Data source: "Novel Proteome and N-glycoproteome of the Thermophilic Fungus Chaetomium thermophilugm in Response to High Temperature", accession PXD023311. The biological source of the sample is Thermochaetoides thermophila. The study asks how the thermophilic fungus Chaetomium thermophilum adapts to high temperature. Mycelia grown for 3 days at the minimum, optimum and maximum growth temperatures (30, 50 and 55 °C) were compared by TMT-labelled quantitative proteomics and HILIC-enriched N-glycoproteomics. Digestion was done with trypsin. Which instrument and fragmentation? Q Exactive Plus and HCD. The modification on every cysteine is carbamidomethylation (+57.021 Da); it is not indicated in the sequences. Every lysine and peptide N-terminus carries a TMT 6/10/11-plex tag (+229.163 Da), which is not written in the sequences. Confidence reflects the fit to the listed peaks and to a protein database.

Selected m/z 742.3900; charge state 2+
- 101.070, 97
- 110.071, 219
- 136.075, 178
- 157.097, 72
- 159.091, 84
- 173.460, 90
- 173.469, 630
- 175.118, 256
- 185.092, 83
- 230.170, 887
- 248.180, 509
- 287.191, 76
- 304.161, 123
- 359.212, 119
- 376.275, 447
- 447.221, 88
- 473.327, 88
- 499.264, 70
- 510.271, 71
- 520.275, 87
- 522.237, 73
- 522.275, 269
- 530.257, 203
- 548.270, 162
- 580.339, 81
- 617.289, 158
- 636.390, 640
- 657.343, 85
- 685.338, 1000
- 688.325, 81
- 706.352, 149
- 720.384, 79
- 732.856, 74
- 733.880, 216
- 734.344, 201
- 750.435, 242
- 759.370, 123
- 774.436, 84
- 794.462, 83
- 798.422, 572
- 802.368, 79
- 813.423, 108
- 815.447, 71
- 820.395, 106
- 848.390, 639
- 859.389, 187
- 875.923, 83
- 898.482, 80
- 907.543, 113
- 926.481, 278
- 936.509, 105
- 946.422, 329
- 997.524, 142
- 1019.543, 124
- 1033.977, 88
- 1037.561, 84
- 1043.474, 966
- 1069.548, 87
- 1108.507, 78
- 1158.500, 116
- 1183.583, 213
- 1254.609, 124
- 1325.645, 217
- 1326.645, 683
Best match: GCTWNPYK
Confidence: secure, 99%
Modifications: only the fixed ones; Molecular formula: C62[13C]8H104N14[15N]2O17S; Calculated mass: 1482.7695 Da; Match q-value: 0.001; Precursor neutral mass: 1482.765 Da; Termini: one end was not made by the enzyme; Order not shown by the fragments: P6-Y7
Labelled peaks: y1 = 376.275; y3 = 636.390; y4 = 750.435; y5 = 936.509; y6 = 1037.561; b1 = 287.191; b2 = 447.221; b3 = 548.270; b4 = 734.344; b5 = 848.390; b7 = 1108.507; y6-H2O = 1019.543; b3-H2O = 530.257; a3 = 520.275; a4 = 706.352; a5 = 820.395; p-NH3²⁺ = 733.880; imm(Y) = 136.075; imm(W) = 159.091; cleaved tag = 230.170